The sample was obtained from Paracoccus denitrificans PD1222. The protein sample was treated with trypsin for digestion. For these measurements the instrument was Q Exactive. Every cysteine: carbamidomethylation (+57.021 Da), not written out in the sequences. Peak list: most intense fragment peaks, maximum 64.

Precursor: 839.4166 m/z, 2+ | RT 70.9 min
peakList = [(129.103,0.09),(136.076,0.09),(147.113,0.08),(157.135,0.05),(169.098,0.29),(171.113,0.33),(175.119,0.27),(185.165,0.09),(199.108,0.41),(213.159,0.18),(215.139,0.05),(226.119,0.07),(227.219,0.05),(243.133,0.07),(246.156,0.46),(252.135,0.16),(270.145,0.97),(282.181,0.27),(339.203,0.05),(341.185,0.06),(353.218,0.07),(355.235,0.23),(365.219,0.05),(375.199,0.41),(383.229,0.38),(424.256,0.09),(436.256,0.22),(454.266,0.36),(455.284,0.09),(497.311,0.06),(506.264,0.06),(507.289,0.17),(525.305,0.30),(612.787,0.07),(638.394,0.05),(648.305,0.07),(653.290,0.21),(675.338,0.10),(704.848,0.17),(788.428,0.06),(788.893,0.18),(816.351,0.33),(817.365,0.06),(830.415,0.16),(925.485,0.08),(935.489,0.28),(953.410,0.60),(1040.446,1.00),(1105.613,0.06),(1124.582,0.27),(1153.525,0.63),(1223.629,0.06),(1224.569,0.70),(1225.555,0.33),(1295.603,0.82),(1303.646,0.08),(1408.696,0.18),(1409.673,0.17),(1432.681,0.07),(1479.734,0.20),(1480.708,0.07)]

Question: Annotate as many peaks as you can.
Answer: 136.076 = imm Y, 169.098 = internal-PA, 171.113 = a2, 175.119 = y1, 199.108 = b2, 246.156 = y2, 252.135 = b3-H2O, 270.145 = b3, 282.181 = internal-PAL, 353.218 = internal-PALA, 355.235 = a4, 365.219 = b4-H2O, 375.199 = y3, 383.229 = b4, 424.256 = internal-PALAA, 436.256 = b5-H2O, 454.266 = b5, 497.311 = a6, 507.289 = b6-H2O, 525.305 = b6, 612.787 = y10++, 638.394 = b7, 648.305 = y11++, 653.290 = y5, 704.848 = y12++, 788.893 = y14++, 816.351 = y6, 830.415 = parent-H2O++, 953.410 = y7, 1040.446 = y8, 1153.525 = y9, 1224.569 = y10, 1295.603 = y11, 1303.646 = b12, 1408.696 = y12, 1432.681 = b13, 1479.734 = y13

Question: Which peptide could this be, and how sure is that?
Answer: TPALAALSHYYDEAR (0.99)